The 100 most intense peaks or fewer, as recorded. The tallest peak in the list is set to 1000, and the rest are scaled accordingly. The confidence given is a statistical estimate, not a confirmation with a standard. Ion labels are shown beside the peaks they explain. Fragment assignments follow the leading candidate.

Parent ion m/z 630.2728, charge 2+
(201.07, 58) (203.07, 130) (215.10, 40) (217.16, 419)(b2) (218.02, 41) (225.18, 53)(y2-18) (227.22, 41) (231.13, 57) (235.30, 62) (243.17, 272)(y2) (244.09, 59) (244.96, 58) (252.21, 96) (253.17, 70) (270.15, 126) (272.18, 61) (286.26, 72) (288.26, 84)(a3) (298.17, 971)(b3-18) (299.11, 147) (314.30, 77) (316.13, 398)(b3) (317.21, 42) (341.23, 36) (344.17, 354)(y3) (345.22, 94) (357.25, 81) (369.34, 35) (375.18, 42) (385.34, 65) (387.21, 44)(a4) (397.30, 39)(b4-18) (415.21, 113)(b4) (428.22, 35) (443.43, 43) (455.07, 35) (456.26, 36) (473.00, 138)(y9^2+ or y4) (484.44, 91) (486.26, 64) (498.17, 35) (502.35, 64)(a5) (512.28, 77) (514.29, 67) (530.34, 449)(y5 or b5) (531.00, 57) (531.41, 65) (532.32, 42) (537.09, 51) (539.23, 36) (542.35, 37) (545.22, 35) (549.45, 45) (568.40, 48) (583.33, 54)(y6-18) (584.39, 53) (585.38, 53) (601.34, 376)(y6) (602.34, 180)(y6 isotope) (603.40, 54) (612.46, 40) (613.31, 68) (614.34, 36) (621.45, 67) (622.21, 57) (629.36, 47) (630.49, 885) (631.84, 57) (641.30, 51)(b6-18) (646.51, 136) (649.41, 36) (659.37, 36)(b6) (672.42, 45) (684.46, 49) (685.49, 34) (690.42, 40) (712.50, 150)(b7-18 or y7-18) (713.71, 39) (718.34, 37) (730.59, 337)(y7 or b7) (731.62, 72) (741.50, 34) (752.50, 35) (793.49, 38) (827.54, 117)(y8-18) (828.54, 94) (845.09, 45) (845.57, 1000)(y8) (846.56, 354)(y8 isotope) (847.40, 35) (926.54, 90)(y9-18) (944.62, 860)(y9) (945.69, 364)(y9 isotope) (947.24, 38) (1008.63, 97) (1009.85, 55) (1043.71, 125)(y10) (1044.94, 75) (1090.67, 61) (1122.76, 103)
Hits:
* DTVVDEAGETSH | 0.99
Modifications: none
Chemical formula: C50H78N14O24
Matched intensity: 59%
Measured neutral mass: 1258.531 Da
Termini: one end was not made by the enzyme
Residues whose order the peaks leave open: D1-T2, D5-E6, A7-E9, S11-H12

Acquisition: Derived from Arabidopsis thaliana. Digestion enzyme: trypsin. Measured on Orbitrap Fusion (HCD). Fragment m/z values are accurate only to about 0.5.